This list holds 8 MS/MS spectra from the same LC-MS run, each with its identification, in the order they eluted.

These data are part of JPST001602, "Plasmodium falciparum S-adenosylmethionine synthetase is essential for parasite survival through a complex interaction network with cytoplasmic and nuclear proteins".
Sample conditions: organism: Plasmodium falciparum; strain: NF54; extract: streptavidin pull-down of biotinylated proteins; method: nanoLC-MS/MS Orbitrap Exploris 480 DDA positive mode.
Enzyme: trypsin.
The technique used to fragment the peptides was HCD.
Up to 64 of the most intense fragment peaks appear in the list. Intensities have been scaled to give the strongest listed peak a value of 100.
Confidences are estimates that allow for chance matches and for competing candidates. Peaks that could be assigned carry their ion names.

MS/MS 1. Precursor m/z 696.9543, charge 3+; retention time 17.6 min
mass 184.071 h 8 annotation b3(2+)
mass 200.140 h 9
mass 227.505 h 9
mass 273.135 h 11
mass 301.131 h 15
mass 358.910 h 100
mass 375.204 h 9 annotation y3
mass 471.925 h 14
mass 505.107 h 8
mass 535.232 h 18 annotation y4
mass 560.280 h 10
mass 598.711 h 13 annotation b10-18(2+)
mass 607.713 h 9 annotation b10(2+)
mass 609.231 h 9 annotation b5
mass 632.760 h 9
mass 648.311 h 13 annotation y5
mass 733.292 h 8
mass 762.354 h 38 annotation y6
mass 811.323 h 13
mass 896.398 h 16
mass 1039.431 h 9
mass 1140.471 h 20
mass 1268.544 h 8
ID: DNHNQC(cam)EDNSINIC(cam)NNK - fairly high, 90%
Elemental formula: C79H125N29O34S2
Monoisotopic mass: 2087.8385 Da
Matched intensity: 31%
Residues the ladder does not order: D1-H3, N4-Q5, C6-S10, N15-K17

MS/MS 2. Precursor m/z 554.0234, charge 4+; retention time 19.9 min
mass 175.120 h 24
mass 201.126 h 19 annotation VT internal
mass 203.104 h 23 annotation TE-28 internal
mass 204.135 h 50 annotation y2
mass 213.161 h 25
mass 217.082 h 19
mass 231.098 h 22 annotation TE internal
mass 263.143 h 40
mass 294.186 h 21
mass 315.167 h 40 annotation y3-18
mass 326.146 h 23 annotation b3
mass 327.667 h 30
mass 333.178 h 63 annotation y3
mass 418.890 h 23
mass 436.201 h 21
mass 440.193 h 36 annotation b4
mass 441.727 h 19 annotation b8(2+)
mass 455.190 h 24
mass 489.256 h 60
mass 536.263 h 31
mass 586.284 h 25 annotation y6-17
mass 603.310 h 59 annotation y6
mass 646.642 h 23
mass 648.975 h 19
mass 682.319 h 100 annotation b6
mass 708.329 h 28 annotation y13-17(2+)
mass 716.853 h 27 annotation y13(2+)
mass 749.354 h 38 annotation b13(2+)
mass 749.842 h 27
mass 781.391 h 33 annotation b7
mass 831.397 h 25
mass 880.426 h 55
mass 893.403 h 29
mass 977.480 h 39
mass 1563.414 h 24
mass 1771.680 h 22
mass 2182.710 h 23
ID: STHNLEVTEEKNDLNGVEGK - fairly high, 90%
Elemental formula: C91H149N27O37
Monoisotopic mass: 2212.0608 Da
Matched intensity: 50%
Residues the ladder does not order: S1-H3, L5-E6, E9-D13, N15-V17, G19-K20

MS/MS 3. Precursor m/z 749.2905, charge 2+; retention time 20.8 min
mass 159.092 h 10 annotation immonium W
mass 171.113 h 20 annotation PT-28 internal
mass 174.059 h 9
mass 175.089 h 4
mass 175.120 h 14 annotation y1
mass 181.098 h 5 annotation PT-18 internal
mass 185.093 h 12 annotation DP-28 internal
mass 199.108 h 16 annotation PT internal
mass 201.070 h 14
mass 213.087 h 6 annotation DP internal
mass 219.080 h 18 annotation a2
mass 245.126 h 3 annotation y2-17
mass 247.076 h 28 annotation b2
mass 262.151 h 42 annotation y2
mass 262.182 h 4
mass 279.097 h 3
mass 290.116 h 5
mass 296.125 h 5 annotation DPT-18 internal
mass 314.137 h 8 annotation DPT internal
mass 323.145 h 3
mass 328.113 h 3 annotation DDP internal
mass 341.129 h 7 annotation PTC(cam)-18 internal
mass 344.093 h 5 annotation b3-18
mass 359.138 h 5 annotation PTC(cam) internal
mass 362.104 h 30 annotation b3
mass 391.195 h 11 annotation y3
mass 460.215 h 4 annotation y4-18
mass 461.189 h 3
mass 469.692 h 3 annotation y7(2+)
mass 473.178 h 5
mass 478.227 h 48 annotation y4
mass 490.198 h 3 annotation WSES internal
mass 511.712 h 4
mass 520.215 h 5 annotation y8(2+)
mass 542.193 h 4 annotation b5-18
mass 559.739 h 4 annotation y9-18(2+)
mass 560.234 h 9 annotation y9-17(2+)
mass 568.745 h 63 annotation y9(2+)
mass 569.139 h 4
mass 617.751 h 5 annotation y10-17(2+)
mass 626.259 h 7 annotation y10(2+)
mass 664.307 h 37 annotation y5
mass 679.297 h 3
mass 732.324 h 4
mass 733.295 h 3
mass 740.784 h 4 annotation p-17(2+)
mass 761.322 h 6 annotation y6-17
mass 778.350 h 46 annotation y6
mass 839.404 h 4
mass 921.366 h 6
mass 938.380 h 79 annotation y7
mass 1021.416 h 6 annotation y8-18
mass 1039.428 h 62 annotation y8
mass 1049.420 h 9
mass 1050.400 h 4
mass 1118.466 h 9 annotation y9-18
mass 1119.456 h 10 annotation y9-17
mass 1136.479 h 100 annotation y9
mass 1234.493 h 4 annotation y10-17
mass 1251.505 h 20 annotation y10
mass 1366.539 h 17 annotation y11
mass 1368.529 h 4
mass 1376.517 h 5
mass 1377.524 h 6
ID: MDDPTC(cam)NWSESR - high, 99%
Elemental formula: C59H88N18O24S2
Monoisotopic mass: 1496.5660 Da
Matched intensity: 88%
Residues the ladder does not order: none

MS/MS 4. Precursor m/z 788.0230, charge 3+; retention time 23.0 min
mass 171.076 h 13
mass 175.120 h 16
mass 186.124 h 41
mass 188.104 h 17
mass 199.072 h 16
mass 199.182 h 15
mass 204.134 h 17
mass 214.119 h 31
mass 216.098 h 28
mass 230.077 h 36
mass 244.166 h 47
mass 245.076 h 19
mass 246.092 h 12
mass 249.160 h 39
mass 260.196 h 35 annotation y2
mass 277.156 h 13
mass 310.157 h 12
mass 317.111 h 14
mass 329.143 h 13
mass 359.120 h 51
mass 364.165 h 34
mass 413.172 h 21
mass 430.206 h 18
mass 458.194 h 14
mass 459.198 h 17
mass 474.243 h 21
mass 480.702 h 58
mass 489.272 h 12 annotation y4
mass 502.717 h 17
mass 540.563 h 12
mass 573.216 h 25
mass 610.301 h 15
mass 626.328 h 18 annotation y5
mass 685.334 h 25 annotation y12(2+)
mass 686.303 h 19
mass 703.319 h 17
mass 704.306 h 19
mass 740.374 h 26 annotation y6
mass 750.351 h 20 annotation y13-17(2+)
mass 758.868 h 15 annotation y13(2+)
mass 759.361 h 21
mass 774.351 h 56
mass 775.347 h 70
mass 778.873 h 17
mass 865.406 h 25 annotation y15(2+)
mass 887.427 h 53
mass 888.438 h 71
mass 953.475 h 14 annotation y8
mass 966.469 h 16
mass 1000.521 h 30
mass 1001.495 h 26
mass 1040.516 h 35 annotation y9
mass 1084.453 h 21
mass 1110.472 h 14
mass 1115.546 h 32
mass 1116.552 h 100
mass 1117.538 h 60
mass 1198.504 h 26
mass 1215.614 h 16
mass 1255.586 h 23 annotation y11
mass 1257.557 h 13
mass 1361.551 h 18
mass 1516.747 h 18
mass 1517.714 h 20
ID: ASNDNMNVFNNTSNVNHNDIK - fairly high, 90%
Elemental formula: C95H148N32O37S
Monoisotopic mass: 2361.0404 Da
Matched intensity: 15%
Residues the ladder does not order: A1-M6, N7-V8, N11-T12, N14-V15, N18-D19, I20-K21

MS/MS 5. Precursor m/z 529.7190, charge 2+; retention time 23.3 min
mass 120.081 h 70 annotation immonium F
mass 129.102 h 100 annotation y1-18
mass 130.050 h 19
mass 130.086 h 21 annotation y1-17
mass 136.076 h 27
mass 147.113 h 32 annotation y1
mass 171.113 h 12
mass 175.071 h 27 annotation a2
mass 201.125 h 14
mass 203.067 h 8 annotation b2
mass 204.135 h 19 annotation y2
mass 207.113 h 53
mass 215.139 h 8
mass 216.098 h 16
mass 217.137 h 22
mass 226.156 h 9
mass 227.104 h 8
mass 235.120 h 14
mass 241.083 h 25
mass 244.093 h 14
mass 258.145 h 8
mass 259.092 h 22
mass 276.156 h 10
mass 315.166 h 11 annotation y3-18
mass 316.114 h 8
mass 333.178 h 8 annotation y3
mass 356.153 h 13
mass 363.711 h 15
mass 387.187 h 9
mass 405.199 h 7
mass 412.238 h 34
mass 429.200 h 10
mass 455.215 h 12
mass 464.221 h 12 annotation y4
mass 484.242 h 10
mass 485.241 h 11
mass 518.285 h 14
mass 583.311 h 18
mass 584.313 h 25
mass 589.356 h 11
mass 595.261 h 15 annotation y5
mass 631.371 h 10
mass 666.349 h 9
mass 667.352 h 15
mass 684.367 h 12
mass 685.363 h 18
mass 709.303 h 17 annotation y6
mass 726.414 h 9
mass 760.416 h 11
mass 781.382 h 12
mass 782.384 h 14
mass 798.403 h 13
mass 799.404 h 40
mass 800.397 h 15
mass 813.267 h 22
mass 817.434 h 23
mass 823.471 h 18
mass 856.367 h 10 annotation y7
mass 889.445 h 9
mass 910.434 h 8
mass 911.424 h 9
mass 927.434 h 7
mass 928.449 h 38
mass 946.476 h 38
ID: DSFNMMEGK - high, 99%
Elemental formula: C43H67N11O16S2
Monoisotopic mass: 1057.4209 Da
Matched intensity: 30%
Residues the ladder does not order: D1-S2

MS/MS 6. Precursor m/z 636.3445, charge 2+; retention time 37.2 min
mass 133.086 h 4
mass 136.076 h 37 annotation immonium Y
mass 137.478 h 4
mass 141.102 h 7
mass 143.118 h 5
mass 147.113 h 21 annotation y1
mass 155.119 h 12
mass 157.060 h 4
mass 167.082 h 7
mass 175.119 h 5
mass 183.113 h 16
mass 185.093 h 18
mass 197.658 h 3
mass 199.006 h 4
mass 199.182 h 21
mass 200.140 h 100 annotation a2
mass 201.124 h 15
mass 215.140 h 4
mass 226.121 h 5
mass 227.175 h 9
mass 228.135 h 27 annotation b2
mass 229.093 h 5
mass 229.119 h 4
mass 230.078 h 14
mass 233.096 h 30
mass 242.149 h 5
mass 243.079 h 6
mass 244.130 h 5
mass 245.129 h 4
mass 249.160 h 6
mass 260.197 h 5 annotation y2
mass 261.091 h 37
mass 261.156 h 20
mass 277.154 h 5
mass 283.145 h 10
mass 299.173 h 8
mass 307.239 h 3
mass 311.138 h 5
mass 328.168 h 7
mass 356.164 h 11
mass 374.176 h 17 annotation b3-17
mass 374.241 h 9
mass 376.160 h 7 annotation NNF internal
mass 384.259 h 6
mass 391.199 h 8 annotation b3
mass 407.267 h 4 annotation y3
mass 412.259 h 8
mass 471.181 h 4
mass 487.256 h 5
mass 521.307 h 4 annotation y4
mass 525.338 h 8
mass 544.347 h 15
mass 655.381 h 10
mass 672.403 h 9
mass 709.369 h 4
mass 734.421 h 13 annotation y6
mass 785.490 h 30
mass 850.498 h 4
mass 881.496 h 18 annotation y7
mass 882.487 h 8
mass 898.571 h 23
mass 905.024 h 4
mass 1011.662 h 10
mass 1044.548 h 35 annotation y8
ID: NIYFVNNFLK - high, 99%
Elemental formula: C62H90N14O15
Monoisotopic mass: 1270.6710 Da
Matched intensity: 38%
Residues the ladder does not order: N1-I2, V5-N6
Probable second peptide in the scan: EMIILQGIINK, charge 2, m/z 636.38; its peaks: b2 261.091, y2 261.156, y3 374.241, b4 487.256, y5 544.347, y6 672.403, y7 785.490, y8 898.571, y9 1011.662

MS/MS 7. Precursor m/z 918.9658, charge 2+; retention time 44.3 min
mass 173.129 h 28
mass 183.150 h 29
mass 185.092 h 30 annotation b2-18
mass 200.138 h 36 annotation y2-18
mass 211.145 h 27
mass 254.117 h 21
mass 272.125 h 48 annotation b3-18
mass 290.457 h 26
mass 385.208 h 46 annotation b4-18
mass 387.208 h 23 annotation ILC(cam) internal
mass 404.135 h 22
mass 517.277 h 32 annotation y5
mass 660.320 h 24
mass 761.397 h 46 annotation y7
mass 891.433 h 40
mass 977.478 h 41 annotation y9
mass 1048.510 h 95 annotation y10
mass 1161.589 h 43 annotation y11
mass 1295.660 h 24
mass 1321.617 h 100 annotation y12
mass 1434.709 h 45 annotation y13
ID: TTSILC(cam)LASEMLGNQAK - fairly high, 90%
Elemental formula: C76H133N21O27S2
Monoisotopic mass: 1835.9121 Da
Matched intensity: 71%
Residues the ladder does not order: T1-I4, S9-E10, M11-L12, G13-K17

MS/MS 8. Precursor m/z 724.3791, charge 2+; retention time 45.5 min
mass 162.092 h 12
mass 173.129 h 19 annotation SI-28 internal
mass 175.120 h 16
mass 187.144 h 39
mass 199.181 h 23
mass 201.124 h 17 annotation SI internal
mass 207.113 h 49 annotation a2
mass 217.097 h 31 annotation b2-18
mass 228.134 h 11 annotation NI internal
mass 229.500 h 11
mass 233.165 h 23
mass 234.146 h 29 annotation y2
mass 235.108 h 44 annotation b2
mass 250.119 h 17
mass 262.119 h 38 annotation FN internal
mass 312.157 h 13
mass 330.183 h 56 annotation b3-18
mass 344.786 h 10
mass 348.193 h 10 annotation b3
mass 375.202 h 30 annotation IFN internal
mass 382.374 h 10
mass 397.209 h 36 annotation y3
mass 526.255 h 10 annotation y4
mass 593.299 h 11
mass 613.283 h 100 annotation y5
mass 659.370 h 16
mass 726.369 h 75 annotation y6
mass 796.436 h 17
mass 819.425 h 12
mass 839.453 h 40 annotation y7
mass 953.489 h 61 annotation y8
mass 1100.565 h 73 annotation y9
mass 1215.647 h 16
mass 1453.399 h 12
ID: FSIFNIISEYSK - high, 99%
Elemental formula: C69H102N14O20
Monoisotopic mass: 1446.7395 Da
Matched intensity: 74%
Residues the ladder does not order: F1-S2, S11-K12